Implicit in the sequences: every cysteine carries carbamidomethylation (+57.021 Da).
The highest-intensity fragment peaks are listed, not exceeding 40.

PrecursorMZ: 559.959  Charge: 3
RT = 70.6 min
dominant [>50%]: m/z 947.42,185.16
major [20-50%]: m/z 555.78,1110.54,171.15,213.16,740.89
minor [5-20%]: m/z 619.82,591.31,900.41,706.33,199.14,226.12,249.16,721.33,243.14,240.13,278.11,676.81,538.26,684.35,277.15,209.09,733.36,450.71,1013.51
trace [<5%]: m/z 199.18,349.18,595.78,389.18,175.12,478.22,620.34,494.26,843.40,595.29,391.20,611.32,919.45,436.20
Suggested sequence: VLIYNKPEGEVCTR
Estimated confidence: near certain, 99%
Other candidates: none found
Formula: C73H120N20O23S
Monoisotopic mass: 1676.8556 Da
Explained intensity: 41%
Bond coverage: 8 of 13
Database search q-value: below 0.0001
From protein: Ribosomal large subunit pseudouridine synthase B (rluB, Q9HZ55)
Protein positions: 78-91
Protein's organism: Pseudomonas aeruginosa
Assignments: 175.12: y(1); 185.16: a(2); 213.16: b(2); 391.20: internal IYN; 436.20: y(3); 538.26: y(9)²⁺; 595.29: y(10)²⁺; 595.78: y(10)²⁺ iso1; 676.81: y(11)²⁺; 721.33: y(6); 733.36: y(12)²⁺; 947.42: y(8)
Probable co-eluting peptide: VVLEKPIGHDLESSR (3+), giving 199.14: b(2); 349.18: y(3); 591.31: y(5); 706.33: y(6); 900.41: y(8)

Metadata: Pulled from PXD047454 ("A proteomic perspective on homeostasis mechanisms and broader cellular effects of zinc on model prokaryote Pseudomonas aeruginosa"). Taxonomy: Pseudomonas aeruginosa PAO1. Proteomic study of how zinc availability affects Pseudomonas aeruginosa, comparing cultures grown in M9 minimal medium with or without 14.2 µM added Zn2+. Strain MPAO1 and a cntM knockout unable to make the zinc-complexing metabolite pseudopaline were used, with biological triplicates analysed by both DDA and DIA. Cell pellets lysed in HEPES/SDS, benzonase, DTT/iodoacetamide, magnetic bead (SP3-like) clean-up, trypsin digestion; C18 nanoLC 240-min gradient on Q Exactive, DDA top10 and DIA 24 m/z windows. Recorded for this sample: material: cells; medium: M9 minimal medium; time: 16 h (mid-log phase). The digest was prepared with trypsin. Instrument: Q Exactive.